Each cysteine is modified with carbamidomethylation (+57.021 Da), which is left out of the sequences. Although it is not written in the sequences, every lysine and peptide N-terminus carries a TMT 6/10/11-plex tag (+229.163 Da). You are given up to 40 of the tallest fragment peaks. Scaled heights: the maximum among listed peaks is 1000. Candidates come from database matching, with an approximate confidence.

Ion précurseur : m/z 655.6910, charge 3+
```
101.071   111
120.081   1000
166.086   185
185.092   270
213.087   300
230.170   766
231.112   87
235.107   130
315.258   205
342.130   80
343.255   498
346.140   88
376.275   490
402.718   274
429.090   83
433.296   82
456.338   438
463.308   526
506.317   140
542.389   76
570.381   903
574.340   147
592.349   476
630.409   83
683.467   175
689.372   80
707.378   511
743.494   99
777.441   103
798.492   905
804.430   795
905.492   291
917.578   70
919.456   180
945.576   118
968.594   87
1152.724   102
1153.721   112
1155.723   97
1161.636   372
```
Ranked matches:
- LINIDFTDPDESK	0.99
Modified residues: only the fixed ones; Elemental formula: C82[13C]8H143N17[15N]2O29; Precursor error: +0.2 ppm; Matched intensity: 82%; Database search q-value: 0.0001; From protein: Prolyl endopeptidase (Prep, O70196); Location: 313-325; Species: Rattus norvegicus; Precursor neutral mass: 1964.051 Da; Stretches of unproven order: F6-T7
Identified fragments: imm. F 120.081 | internal-DP-28 185.092 | internal-DP 213.087 | tag ion 230.170 | a1 315.258 | internal-PDE 342.130 | b1 343.255 | y1 376.275 | y5(2+) 402.718 | b2 456.338 | y2 463.308 | a3 542.389 | b3 570.381 | y3-18 574.340 | y3 592.349 | b4 683.467 | y4-18 689.372 | y4 707.378 | b5 798.492 | y5 804.430 | y6 919.456 | b8 1161.636

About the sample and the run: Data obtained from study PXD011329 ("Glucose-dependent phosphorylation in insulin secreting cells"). The sample originates from Rattus norvegicus. Conditions of this sample: strain: INS-1E; material: cell lysate; medium: Krebs-Ringer bicarbonate HEPES buffer; multiplexed conditions: high glucose 16.7 mM and low glucose 2.5 mM at 5, 30 and 60 min. Protein digestion was performed with trypsin. Measured on LTQ Orbitrap Elite.